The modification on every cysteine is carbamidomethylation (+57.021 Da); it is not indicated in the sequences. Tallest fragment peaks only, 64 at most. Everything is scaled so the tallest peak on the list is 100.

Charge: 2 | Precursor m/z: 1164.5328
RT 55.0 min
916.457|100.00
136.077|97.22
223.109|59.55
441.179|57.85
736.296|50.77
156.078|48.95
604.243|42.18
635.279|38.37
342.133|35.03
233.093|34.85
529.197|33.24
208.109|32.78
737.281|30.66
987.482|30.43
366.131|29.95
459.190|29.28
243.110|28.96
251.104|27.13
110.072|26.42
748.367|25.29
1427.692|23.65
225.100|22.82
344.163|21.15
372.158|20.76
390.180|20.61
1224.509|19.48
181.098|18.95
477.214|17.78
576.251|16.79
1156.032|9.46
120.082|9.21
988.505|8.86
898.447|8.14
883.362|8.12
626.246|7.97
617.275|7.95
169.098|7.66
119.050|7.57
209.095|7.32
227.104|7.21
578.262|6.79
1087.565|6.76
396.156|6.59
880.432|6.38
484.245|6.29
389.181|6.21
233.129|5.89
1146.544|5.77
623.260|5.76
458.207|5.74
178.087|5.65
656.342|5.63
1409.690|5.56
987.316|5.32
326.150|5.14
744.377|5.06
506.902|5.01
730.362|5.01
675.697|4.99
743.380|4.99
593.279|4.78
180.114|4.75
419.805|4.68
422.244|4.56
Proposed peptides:
#1 QPYSYDFPEDVAPALGTSFSH, confident
Chemical formula: C107H146N24O35 | Calculated monoisotopic mass: 2327.0382 Da | Matched intensity: 78% | Bond coverage: 11 of 20 | Taxon: Homo sapiens
Labelled peaks:
916.457 y9
136.077 immonium Y
223.109 YS-CO internal
736.296 b6-H2O
156.078 y1
635.279 y6
342.133 PED internal
233.093 YS-H2O internal
529.197 YSYD internal
208.109 b2-H2O
737.281 b6-NH3
987.482 y10
366.131 SYD internal
459.190 b4-NH3
243.110 y2
251.104 YS internal
110.072 immonium H
748.367 y7
1427.692 y14
225.100 y2-H2O
372.158 b3-NH3
390.180 y3
1224.509 b10-H2O
477.214 y4
1156.032 p-NH3^2
120.082 immonium F
898.447 y9-H2O
883.362 b7-H2O
626.246 PYSYD internal
617.275 y6-H2O
169.098 AP internal
209.095 b2-NH3
227.104 PE internal
578.262 y5
389.181 b3
458.207 b4-H2O
1409.690 y14-H2O
730.362 y7-H2O

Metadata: Organism: Homo sapiens. The fragmentation method was HCD.